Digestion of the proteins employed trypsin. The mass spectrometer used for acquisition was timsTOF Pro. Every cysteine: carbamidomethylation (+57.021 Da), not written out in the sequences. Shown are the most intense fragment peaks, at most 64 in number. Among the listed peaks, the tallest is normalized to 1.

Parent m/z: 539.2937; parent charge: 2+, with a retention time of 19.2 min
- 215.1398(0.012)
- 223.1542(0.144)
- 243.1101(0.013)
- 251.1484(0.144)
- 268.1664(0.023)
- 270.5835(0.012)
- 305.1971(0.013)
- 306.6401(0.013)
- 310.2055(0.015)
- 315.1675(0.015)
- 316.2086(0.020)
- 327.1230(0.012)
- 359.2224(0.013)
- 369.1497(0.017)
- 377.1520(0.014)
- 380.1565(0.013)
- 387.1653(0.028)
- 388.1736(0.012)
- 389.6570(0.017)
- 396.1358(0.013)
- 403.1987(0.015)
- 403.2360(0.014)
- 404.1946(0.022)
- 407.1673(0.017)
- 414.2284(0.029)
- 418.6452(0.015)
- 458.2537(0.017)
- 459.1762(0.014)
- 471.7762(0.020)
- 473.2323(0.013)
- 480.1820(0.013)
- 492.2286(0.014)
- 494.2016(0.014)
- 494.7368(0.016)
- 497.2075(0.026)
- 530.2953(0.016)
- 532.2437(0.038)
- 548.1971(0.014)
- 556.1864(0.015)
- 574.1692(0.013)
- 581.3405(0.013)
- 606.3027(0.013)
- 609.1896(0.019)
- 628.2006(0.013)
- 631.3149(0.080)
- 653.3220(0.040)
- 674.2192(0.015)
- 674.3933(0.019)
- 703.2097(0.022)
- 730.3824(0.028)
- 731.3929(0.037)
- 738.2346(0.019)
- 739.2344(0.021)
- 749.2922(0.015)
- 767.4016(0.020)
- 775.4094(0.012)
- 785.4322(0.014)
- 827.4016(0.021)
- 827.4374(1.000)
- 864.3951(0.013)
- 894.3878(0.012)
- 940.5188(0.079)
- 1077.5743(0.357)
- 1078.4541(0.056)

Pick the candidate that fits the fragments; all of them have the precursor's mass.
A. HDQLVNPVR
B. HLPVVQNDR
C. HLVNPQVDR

Chosen: B (HLPVVQNDR).

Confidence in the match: confident
Fragment matches: 404.19 = y3 +NDR, 532.24 = y4 +Q, 631.31 = y5 +V, 730.38 = y6 +V, 827.44 = y7 +P, 414.23 = y7++, 940.52 = y8 +L, 251.15 = b2 +HL, 674.39 = b6, 387.17 = y3-NH3, 223.15 = a2, 530.30 = p-H2O++, 1077.57 = p, 243.11 = QN internal, 653.32 = PVVQND internal